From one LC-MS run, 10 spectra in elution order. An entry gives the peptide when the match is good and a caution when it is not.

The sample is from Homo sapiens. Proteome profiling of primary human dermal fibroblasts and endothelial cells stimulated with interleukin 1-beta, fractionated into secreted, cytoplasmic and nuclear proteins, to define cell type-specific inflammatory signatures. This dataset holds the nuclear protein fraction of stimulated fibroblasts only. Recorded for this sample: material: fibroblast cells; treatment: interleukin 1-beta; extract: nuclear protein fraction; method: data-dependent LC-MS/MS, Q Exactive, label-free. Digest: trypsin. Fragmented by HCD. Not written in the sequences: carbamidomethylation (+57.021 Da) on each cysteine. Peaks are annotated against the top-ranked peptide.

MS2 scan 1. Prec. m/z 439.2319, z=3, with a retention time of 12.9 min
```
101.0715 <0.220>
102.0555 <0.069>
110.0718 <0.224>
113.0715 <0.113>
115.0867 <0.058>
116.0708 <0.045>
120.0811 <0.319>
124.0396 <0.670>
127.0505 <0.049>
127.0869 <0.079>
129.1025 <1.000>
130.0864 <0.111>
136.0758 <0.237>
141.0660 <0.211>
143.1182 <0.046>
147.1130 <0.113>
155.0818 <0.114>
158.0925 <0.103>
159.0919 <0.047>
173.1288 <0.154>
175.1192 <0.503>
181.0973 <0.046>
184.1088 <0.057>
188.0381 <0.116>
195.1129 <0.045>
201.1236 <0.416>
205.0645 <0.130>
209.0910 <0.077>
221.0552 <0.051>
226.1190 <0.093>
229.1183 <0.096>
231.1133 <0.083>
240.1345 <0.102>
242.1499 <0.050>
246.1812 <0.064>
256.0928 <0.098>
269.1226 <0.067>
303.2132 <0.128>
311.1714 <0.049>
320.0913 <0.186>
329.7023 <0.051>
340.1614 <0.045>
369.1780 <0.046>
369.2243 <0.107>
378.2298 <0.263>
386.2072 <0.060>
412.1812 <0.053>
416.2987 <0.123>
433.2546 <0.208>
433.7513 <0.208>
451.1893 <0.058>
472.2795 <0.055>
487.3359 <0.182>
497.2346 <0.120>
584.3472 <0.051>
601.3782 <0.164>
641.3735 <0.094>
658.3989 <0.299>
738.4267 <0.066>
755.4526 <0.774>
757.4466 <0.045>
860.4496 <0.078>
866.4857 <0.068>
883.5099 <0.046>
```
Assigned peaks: 175.1192: y1 +R; 303.2132: y2 +K; 416.2987: y3 +L; 487.3359: y4 +A; 601.3782: y5 +N; 658.3989: y6 +G; 329.7023: y6++; 755.4526: y7 +P; 378.2298: y7++; 883.5099: y8 +Q; 205.0645: b2 +GM(ox); 320.0913: b3 +D; 158.0925: y1-NH3; 584.3472: y5-NH3; 641.3735: y6-NH3; 738.4267: y7-NH3; 866.4857: y8-NH3; 141.0660: b2-CH4SO; 256.0928: b3-CH4SO; 369.1780: b4-CH4SO; 497.2346: b5-CH4SO; 269.1226: PGN internal; 340.1614: PGNA internal; 101.0715: Q immonium
Match: GM(ox)DLQPGNALKR [99%]
Cleavages seen: 10 of 11; Protein: Leucine-rich repeat-containing protein 47 (LRRC47, Q8N1G4); Protein's organism: Homo sapiens

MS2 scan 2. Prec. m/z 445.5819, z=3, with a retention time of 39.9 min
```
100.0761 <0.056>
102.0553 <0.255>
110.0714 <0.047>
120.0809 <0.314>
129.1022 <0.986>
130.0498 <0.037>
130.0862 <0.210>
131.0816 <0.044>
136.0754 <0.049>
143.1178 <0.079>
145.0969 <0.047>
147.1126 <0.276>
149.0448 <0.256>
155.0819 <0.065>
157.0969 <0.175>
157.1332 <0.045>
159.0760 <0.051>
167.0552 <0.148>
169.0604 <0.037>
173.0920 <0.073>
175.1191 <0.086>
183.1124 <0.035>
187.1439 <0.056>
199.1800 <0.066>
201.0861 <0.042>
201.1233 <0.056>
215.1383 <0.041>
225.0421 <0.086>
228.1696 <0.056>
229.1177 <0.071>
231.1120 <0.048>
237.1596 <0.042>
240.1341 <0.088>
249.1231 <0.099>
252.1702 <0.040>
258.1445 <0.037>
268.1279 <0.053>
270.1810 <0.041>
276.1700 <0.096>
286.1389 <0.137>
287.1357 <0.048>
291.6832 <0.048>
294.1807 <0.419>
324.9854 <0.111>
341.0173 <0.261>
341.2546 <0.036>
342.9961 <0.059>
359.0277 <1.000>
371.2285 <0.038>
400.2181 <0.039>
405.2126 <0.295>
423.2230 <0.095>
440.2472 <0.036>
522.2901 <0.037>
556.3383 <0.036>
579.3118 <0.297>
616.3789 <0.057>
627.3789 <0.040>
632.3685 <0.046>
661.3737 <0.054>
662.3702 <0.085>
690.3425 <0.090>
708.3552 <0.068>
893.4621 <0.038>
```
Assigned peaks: 147.1126: y1 +K; 294.1807: y2 +F; 423.2230: y3 +E; 522.2901: y4 +V; 579.3118: y5 +G; 708.3552: y6 +E; 228.1696: b2 +VK; 341.2546: b3 +L; 556.3383: b5 +TN; 627.3789: b6 +A; 129.1022: y1-H2O; 130.0862: y1-NH3; 276.1700: y2-H2O; 405.2126: y3-H2O; 690.3425: y6-H2O; 268.1279: EGV-H2O internal; 286.1389: EGV internal; 287.1357: TNA internal; 400.2181: LTNA internal; 102.0553: E immonium; 120.0809: F immonium
Match: VKLTNAEGVEFK [99%]
Cleavages seen: 9 of 11; Protein: Signal recognition particle subunit SRP72 (SRP72, O76094); Protein's organism: Homo sapiens

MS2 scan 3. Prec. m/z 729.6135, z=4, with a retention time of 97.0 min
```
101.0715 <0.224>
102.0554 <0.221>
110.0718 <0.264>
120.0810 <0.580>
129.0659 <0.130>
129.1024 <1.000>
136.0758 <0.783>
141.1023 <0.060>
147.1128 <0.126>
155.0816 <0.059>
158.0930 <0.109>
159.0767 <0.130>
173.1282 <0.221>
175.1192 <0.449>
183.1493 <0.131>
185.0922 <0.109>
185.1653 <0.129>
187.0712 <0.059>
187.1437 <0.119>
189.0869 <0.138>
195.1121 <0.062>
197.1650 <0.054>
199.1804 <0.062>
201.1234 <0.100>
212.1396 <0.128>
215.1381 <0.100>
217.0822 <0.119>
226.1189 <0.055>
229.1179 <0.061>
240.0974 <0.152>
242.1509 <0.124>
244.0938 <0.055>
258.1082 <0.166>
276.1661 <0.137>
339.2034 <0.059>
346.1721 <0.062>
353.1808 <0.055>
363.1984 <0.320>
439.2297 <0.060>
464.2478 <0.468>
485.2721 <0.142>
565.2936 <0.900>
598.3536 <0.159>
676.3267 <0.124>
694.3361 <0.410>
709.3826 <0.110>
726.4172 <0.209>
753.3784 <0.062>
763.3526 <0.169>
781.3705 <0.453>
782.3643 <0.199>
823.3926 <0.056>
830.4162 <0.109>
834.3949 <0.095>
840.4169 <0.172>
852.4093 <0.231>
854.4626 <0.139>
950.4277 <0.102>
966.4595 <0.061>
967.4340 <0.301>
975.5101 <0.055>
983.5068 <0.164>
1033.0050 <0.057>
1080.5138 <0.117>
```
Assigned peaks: 175.1192: y1 +R; 276.1661: y2 +T; 363.1984: y3 +S; 464.2478: y4 +T; 565.2936: y5 +T; 694.3361: y6 +E; 781.3705: y7 +S; 852.4093: y8 +A; 967.4340: y9 +D; 1080.5138: y10 +L; 485.2721: b4; 598.3536: b5 +L; 726.4172: b6 +Q; 854.4626: b7 +Q; 983.5068: b8 +E; 158.0930: y1-NH3; 346.1721: y3-NH3; 676.3267: y6-H2O; 763.3526: y7-H2O; 834.3949: y8-H2O; 339.2034: b3-H2O; 709.3826: b6-NH3; 159.0767: AS internal; 187.0712: DA internal; 189.0869: TS internal; 201.1234: VE-CO internal; 217.0822: SE internal; 229.1179: VE internal; 240.0974: EQ-H2O internal; 242.1509: QL internal; 258.1082: EQ internal; 101.0715: Q immonium; 102.0554: E immonium; 136.0758: Y immonium
Match: KVEQLQQEYTEM(ox)KALLDASETTSTR [99%]
Cleavages seen: 15 of 24; Protein: E3 ubiquitin/ISG15 ligase TRIM25 (TRIM25, Q14258); Protein's organism: Homo sapiens

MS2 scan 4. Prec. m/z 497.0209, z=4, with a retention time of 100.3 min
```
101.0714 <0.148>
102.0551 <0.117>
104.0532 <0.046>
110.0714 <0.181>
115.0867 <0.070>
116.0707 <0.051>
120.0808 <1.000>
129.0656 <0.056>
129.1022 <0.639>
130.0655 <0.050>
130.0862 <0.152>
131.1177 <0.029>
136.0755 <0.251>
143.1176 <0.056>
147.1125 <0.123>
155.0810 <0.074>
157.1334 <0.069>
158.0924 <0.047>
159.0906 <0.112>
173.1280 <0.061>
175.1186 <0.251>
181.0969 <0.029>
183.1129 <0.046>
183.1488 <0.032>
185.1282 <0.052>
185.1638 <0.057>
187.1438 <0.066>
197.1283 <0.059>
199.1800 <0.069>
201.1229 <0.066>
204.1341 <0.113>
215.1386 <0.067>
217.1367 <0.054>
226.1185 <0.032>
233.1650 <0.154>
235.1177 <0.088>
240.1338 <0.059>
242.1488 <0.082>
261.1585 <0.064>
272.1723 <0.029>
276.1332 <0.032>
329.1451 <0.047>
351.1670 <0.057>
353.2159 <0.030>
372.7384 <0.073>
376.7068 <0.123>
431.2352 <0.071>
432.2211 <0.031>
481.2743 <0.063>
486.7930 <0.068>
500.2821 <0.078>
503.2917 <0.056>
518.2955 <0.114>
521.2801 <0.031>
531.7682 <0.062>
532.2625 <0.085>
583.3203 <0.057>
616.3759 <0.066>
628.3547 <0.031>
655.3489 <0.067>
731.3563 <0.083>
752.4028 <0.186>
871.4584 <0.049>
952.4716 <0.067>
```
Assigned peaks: 147.1125: y1 +K; 204.1341: y2 +G; 518.2955: y5 +NSL; 655.3489: y6 +H; 752.4028: y7 +P; 376.7068: y7++; 952.4716: y9 +AE; 129.1022: y1-H2O; 130.0862: y1-NH3; 432.2211: y8-H2O++; 531.7682: y10-H2O++; 532.2625: y10-NH3++; 240.1338: b2-NH3; 120.0808: b2-H2O++; 353.2159: b3-NH3; 500.2821: b4-NH3; 628.3547: b5-NH3; 101.0714: a1; 173.1280: SL-CO internal; 183.1129: SL-H2O internal; 201.1229: SL internal; 233.1650: LF-CO internal; 235.1177: PH internal; 242.1488: LQ internal; 261.1585: LF internal; 276.1332: FQ internal; 329.1451: QAE internal; 102.0551: E immonium; 110.0714: H immonium
Match: QKLFQFLQAEPHNSLGK [90%]
Cleavages seen: 6 of 16; Protein: Enhancer of mRNA-decapping protein 4 (EDC4, Q6P2E9); Protein's organism: Homo sapiens

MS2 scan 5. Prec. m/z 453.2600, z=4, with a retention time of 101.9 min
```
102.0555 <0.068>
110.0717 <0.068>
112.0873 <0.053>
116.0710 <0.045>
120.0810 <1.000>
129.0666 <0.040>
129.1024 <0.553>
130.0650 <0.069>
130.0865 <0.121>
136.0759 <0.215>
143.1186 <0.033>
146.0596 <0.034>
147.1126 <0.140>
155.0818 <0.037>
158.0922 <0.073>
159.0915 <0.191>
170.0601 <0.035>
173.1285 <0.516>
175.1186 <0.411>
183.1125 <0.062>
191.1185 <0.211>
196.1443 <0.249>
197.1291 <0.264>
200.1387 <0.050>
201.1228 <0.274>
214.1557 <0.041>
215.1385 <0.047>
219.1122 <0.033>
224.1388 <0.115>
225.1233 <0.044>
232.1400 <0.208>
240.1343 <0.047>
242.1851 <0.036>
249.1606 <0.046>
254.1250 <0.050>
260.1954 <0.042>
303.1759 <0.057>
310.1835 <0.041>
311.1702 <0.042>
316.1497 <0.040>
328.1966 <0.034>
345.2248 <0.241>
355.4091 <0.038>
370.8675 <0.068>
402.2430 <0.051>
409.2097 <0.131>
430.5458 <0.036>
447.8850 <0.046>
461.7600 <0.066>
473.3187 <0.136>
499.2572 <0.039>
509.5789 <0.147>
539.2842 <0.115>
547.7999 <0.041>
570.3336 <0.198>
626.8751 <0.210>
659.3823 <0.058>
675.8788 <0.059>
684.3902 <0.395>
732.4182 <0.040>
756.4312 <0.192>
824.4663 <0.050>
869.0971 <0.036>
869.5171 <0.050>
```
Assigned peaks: 175.1186: y1 +R; 232.1400: y2 +G; 345.2248: y3 +L; 473.3187: y4 +K; 659.3823: y6 +GE; 756.4312: y7 +P; 869.5171: y8 +L; 570.3336: y10++ +NR; 626.8751: y11++ +I; 684.3902: y12++ +D; 158.0922: y1-NH3; 328.1966: y3-NH3; 675.8788: y12-NH3++; 732.4182: y13-NH3++; 224.1388: b2-H2O; 225.1233: b2-NH3; 311.1702: b3-H2O; 539.2842: b5-H2O; 461.7600: b8-H2O++; 214.1557: a2; 316.1497: SLD internal; 102.0555: E immonium; 112.0873: R-NH3 immonium
Match: QLSLDINRLPGEKLGR picked at isotope +1 [80%]; alternatively Q(deam)LSLDINRLPGEKLGR [10%]
Deamidation and a 13C precursor both add about 1 Da.
Protein: Bromodomain-containing protein 3 (BRD3, Q15059); Protein's organism: Homo sapiens

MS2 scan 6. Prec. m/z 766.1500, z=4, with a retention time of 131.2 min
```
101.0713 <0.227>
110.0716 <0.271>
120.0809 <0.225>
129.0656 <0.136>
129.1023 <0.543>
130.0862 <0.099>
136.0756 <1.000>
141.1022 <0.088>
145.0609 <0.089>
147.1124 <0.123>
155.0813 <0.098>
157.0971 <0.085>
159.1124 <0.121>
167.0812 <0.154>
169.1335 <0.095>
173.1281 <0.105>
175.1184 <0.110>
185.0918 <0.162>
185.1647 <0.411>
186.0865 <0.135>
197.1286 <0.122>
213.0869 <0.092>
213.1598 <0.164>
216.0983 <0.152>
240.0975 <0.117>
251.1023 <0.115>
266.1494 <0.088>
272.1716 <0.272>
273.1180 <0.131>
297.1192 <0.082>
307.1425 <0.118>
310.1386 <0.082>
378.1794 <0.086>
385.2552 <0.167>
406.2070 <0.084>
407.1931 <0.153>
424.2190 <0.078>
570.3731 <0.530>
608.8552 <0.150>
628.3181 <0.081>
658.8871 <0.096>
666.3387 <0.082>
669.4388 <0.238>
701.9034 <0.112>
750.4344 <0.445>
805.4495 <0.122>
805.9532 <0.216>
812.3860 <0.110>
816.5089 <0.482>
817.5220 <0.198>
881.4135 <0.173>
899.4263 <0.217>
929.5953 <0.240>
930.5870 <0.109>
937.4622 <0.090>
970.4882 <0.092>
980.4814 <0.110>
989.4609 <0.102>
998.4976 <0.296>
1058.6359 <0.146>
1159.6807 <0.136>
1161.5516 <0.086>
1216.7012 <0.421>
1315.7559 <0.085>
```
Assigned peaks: 175.1184: y1 +R; 272.1716: y2 +P; 385.2552: y3 +I; 570.3731: y5 +GK; 669.4388: y6 +V; 816.5089: y7 +F; 929.5953: y8 +I; 1058.6359: y9 +E; 1159.6807: y10 +T; 1216.7012: y11 +G; 608.8552: y11++; 1315.7559: y12 +V; 701.9034: y13++ +S; 750.4344: y14++ +P; 406.2070: b4; 812.3860: b8; 899.4263: b9 +S; 998.4976: b10 +V; 1161.5516: b11 +Y; 805.4495: y15-H2O++; 805.9532: y15-NH3++; 881.4135: b9-H2O; 980.4814: b10-H2O; 129.1023: VG-CO internal; 145.0609: SG internal; 155.0813: GP internal; 157.0971: VG internal; 167.0812: PS-H2O internal; 185.0918: PS internal; 186.0865: GQ internal; 213.0869: PD internal; 251.1023: YS internal; 273.1180: SGQ internal; 310.1386: PPD internal; 407.1931: PPPD internal; 101.0713: Q immonium; 120.0809: F immonium; 136.0756: Y immonium
Match: KYGGPPPDSVYSGQQPSVGTEIFVGKIPR picked at isotope +1 [85%]; alternatively something unlisted [15%]
Cleavages seen: 18 of 28; Protein: Heterogeneous nuclear ribonucleoprotein Q (SYNCRIP, O60506); Protein's organism: Homo sapiens

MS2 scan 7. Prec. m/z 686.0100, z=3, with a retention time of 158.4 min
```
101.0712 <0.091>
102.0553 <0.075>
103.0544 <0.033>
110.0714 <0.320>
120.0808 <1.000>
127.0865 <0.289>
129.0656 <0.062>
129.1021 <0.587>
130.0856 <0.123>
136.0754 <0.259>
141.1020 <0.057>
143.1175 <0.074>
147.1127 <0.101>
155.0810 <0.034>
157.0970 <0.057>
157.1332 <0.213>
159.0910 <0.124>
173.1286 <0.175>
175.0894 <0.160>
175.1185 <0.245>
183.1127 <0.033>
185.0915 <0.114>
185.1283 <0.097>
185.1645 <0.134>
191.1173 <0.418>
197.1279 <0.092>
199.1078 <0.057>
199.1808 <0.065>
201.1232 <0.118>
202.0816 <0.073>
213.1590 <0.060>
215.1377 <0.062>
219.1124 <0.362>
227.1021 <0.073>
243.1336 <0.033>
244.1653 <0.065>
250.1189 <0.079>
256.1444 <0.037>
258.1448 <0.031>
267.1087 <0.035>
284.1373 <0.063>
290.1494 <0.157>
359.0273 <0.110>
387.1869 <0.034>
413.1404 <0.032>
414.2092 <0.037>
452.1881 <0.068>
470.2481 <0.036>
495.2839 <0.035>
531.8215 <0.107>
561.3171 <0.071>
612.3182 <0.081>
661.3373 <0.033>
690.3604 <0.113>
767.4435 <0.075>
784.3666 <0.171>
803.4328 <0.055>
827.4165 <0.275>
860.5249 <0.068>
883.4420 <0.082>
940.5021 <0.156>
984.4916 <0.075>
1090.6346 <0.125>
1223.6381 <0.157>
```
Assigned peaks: 175.1185: y1 +R; 561.3171: y4 +CLI; 690.3604: y5 +E; 827.4165: y6 +H; 414.2092: y6++; 940.5021: y7 +L; 1223.6381: y9 +PW; 612.3182: y9++; 883.4420: y14++; 219.1124: b2 +AF; 290.1494: b3 +A; 191.1173: a2; 157.1332: AI-CO internal; 185.1283: AI internal; 202.0816: NS internal; 256.1444: PW-CO internal; 267.1087: HE internal; 284.1373: PW internal; 102.0553: E immonium; 110.0714: H immonium; 120.0808: F immonium; 159.0910: W immonium
Match: AFAINSNNPWLHECLIR picked at isotope +1 [65%]; alternatively AFAIN(deam)SNNPWLHECLIR [10%]; alternatively AFAINSNN(deam)PWLHECLIR [10%]; alternatively AFAINSN(deam)NPWLHECLIR [5%]
Protein: N-alpha-acetyltransferase 16, NatA auxiliary subunit (NAA16, Q6N069); Protein's organism: Homo sapiens

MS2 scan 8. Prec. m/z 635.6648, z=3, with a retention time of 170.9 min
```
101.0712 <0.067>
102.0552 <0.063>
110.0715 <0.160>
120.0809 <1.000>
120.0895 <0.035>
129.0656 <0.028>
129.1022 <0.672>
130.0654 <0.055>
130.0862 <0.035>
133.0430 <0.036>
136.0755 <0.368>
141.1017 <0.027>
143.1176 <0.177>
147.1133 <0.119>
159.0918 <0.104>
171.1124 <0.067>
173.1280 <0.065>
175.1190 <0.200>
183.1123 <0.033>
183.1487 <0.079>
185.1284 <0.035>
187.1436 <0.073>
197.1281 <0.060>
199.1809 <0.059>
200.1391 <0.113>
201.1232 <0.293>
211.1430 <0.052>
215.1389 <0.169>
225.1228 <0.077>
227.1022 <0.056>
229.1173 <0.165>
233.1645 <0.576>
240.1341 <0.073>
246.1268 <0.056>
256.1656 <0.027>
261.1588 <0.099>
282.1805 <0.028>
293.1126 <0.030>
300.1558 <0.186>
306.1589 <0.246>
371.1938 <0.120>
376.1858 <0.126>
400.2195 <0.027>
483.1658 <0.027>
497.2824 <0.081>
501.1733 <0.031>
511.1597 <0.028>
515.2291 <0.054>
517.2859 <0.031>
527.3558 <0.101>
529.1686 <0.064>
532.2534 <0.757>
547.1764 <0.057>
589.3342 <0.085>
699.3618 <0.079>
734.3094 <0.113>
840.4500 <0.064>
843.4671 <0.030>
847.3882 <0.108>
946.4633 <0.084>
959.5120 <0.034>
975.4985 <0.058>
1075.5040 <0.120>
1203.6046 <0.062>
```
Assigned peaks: 175.1190: y1 +R; 306.1589: y2 +M; 532.2534: y4 +PE; 734.3094: y6 +SD; 847.3882: y7 +L; 946.4633: y8 +V; 1075.5040: y9 +E; 1203.6046: y10 +K; 261.1588: b2 +FI; 376.1858: b3 +D; 959.5120: b9; 515.2291: y4-NH3; 233.1645: a2; 173.1280: LS-CO internal; 183.1123: LS-H2O internal; 185.1284: IA internal; 200.1391: AK internal; 201.1232: LS internal; 227.1022: PE internal; 229.1173: ID internal; 256.1656: IAA internal; 300.1558: DIA internal; 371.1938: DIAA internal; 400.2195: AAKE internal; 102.0552: E immonium; 120.0809: F immonium
Match: FIDIAAAKEVLSDPEMR [99%]
Cleavages seen: 10 of 16; Protein: DnaJ homolog subfamily C member 3 (DNAJC3, Q13217); Protein's organism: Homo sapiens

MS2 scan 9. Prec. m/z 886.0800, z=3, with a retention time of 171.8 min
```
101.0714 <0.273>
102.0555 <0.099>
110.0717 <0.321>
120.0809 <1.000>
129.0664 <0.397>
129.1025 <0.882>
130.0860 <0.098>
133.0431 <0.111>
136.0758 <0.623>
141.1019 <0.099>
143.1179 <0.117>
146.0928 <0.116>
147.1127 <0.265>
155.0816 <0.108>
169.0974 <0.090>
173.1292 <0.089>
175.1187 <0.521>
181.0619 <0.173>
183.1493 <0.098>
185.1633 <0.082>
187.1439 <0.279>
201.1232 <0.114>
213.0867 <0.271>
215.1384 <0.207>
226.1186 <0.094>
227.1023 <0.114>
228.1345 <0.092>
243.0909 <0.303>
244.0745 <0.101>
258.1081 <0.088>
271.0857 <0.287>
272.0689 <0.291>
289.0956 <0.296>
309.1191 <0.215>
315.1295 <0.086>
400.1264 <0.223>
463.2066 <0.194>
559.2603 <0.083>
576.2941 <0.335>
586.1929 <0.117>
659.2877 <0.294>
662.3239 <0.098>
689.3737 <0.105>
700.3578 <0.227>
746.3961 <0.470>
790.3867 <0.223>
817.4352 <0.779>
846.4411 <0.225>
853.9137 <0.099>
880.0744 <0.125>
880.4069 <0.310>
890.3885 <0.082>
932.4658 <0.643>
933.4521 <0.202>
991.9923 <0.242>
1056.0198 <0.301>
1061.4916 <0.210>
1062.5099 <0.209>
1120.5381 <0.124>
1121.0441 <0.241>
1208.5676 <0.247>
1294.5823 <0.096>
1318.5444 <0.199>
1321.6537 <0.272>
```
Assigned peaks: 175.1187: y1 +R; 463.2066: y3 +CQ; 576.2941: y4 +L; 689.3737: y5 +I; 746.3961: y6 +G; 817.4352: y7 +A; 932.4658: y8 +D; 1061.4916: y9 +E; 1208.5676: y10 +F; 1321.6537: y11 +I; 853.9137: y14++ +RND; 991.9923: y16++ +YL; 1056.0198: y18++ +GA; 1120.5381: y19++ +E; 289.0956: b2 +QC; 559.2603: y4-NH3; 271.0857: b2-H2O; 272.0689: b2-NH3; 400.1264: b3-NH3; 586.1929: b5-NH3; 1318.5444: b11-NH3; 659.2877: b11-H2O++; 101.0714: a1; 880.0744: precursor-H2O+++; 880.4069: precursor-NH3+++; 129.0664: GA internal; 258.1081: QE internal; 315.1295: QEG internal; 102.0555: E immonium; 120.0809: F immonium; 133.0431: C(cam) immonium; 136.0758: Y immonium; 1121.0441: y19++ M+1
Match: QCQEGAYLRNDIFEDAGILCQR [99%]
Cleavages seen: 15 of 21; Protein: Exocyst complex component 5 (EXOC5, O00471); Protein's organism: Homo sapiens

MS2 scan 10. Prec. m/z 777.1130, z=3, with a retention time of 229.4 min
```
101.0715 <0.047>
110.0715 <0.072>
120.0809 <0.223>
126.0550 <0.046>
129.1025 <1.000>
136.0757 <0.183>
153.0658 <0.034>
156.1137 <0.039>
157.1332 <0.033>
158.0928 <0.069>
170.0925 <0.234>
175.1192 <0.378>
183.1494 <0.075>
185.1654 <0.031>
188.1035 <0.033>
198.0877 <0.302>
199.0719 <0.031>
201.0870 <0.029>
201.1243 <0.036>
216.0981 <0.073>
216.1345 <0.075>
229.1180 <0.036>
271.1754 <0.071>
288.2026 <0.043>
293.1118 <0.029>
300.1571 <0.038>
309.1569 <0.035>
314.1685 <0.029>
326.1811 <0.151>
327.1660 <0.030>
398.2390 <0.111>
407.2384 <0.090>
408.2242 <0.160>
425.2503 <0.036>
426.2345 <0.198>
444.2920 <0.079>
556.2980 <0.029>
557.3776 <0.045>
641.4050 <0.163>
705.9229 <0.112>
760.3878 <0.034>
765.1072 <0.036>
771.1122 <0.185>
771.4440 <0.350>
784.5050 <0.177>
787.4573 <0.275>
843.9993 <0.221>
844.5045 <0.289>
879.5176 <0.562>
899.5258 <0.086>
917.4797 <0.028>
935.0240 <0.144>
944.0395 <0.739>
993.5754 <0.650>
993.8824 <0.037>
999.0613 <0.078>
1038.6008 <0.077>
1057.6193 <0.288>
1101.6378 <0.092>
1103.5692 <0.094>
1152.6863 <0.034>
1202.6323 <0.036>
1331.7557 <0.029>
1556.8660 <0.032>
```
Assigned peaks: 175.1192: y1 +R; 288.2026: y2 +L; 444.2920: y4 +GV; 557.3776: y5 +L; 784.5050: y7 +QV; 899.5258: y8 +D; 641.4050: y11++ +LLR; 705.9229: y12++ +E; 787.4573: y13++ +Y; 843.9993: y14++ +L; 879.5176: y15++ +A; 944.0395: y16++ +E; 993.5754: y17++ +V; 1057.6193: y18++ +K; 216.0981: b2 +QS; 158.0928: y1-NH3; 271.1754: y2-NH3; 1038.6008: y9-NH3; 198.0877: b2-H2O; 199.0719: b2-NH3; 326.1811: b3-H2O; 327.1660: b3-NH3; 425.2503: b4-H2O; 426.2345: b4-NH3; 101.0715: a1; 188.1035: a2; 771.1122: precursor-H2O+++; 771.4440: precursor-NH3+++; 201.0870: EA internal; 201.1243: VE-CO internal; 216.1345: SK internal; 229.1180: VE internal; 293.1118: YE internal; 300.1571: VEA internal; 314.1685: EAL internal; 398.2390: QVLG internal; 136.0757: Y immonium; 844.5045: y14++ M+1
Match: QSKVEALYELLRDQVLGVLR [99%]
Cleavages seen: 14 of 19; Protein: Tumor necrosis factor alpha-induced protein 2 (TNFAIP2, Q03169); Protein's organism: Homo sapiens